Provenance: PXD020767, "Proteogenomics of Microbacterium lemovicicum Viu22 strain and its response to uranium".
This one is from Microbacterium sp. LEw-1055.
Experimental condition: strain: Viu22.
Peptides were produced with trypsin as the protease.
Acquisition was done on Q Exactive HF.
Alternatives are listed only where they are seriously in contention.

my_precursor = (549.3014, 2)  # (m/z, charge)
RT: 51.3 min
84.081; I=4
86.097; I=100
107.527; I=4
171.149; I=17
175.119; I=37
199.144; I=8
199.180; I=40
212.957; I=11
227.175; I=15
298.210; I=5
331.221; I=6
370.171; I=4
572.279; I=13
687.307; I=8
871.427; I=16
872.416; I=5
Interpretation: IIAIDANPDR
Certainty: very strong
Modifications: none
Elemental formula: C47H80N14O16
Theoretical neutral mass: 1096.5877 Da
Precursor mass error: +0.5 ppm
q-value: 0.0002
Measured neutral mass: 1096.588 Da
Peak assignments:
84.081; I=4 ?
86.097; I=100 L/I immonium
107.527; I=4 ?
171.149; I=17 ?
175.119; I=37 y1
199.144; I=8 ?
199.180; I=40 a2
212.957; I=11 ?
227.175; I=15 b2
298.210; I=5 b3
331.221; I=6 ?
370.171; I=4 y3-NH3
572.279; I=13 y5
687.307; I=8 y6
871.427; I=16 y8
872.416; I=5 ?